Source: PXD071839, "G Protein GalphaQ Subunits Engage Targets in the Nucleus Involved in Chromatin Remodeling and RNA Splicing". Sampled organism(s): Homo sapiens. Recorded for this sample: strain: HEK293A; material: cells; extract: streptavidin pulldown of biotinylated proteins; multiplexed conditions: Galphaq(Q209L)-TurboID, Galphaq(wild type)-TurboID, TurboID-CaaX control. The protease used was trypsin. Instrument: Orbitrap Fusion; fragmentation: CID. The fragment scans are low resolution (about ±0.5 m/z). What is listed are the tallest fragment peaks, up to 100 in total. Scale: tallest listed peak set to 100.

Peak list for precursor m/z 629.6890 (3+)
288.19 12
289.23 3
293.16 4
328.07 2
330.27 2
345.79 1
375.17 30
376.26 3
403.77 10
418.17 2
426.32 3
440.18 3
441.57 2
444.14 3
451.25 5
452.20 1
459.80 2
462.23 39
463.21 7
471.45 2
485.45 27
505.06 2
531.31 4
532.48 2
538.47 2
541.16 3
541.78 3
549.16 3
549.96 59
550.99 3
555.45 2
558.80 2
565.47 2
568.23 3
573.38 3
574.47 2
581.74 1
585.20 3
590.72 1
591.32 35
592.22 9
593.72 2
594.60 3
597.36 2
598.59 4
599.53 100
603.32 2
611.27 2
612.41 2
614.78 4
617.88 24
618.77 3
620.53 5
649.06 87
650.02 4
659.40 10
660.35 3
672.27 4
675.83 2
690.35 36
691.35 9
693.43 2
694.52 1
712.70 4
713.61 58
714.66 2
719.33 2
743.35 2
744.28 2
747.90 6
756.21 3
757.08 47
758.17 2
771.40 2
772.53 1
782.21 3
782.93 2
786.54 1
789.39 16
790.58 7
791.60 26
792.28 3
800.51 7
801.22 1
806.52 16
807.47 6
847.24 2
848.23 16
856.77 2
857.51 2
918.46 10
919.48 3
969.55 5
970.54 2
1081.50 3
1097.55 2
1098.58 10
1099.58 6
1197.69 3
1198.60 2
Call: [TMTpro]-LIQFYEVVESSLR (secure)
Modifications: a TMTpro tag on the N-terminus | Formula: C81[13C]7H140N18[15N]2O25 | Theoretical neutral mass: 1886.0474 Da | Precursor error: -1.2 ppm | Matched intensity: 80% | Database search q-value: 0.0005 | Source protein: Spermatogenesis-associated protein 2 (SPATA2, Q9UM82) | Organism: Homo sapiens
Peak identities:
288.19 y2
375.17 y3
376.26 y3 13C
403.77 b4^2
462.23 y4
463.21 y4 13C
485.45 b5^2
531.31 b2
549.96 b6^2
591.32 y5
592.22 y5 13C
599.53 b7^2
614.78 y10^2
649.06 b8^2
659.40 b3
660.35 b3 13C
690.35 y6
691.35 y6 13C
713.61 b9^2
757.08 b10^2
789.39 y7
790.58 y7 13C
791.60 b11-H2O^2
800.51 b11^2
806.52 b4
807.47 b4 13C
848.23 b12-H2O^2
918.46 y8
919.48 y8 13C
969.55 b5
970.54 b5 13C
1081.50 y9
1098.58 b6
1099.58 b6 13C
1197.69 b7
1198.60 b7 13C